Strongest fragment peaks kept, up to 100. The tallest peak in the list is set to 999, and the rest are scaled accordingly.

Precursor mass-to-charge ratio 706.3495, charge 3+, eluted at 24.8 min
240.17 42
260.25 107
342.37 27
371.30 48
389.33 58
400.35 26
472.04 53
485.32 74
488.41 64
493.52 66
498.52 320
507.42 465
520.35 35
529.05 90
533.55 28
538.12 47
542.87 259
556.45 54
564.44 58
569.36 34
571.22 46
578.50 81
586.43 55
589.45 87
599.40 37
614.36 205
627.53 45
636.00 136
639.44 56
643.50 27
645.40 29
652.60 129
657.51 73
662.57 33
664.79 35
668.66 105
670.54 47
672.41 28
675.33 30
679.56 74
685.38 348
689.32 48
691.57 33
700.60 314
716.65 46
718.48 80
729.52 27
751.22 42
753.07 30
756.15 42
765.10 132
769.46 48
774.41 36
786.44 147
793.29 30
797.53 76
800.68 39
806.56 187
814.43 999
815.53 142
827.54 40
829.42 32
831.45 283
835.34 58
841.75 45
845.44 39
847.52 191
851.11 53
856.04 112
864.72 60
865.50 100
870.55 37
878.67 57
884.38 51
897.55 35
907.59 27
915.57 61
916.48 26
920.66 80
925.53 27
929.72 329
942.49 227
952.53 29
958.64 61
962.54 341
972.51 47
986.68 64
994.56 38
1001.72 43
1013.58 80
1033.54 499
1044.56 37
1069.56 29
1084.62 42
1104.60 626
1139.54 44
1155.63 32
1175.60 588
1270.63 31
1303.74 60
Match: RQAEEAEKAAADEETVELK [firm, 99%]
Elemental formula: C87H145N25O36 | Precursor neutral mass: 2116.027 Da | Residues whose order the peaks leave open: R1-E4, L18-K19
Peak assignments:
* 260.25 = y2
* 371.30 = y3-H2O
* 389.33 = y3
* 485.32 = b4
* 488.41 = y4
* 498.52 = b9-H2O^2
* 507.42 = b9^2
* 542.87 = b10^2
* 578.50 = b11^2
* 589.45 = y5
* 614.36 = b5
* 636.00 = b12^2
* 652.60 = y12^2
* 685.38 = b6
* 718.48 = y6
* 765.10 = b14^2
* 786.44 = a7
* 806.56 = b15-H2O^2
* 814.43 = b7
* 847.52 = y7
* 856.04 = b16-H2O^2
* 920.66 = b17-H2O^2
* 925.53 = b8-NH3
* 929.72 = b17^2
* 942.49 = b8
* 962.54 = y8
* 1013.58 = b9
* 1033.54 = y9
* 1084.62 = b10
* 1104.60 = y10
* 1155.63 = b11
* 1175.60 = y11
* 1270.63 = b12
* 1303.74 = y12

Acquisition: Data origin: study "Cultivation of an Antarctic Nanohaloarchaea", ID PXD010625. The sample: run type: fraction series; organism: Candidatus Nanohaloarchaeum antarcticus with Halorubrum lacusprofundi (enrichment co-culture); material: cells (whole cell protein extract); extract: SDS-PAGE gel slice, in-gel trypsin digest; fraction: gel slice below 52 kDa. The proteins had been digested by trypsin. These spectra were measured on Orbitrap Fusion Lumos. Fragment masses are of low resolution, good to about 0.5 m/z.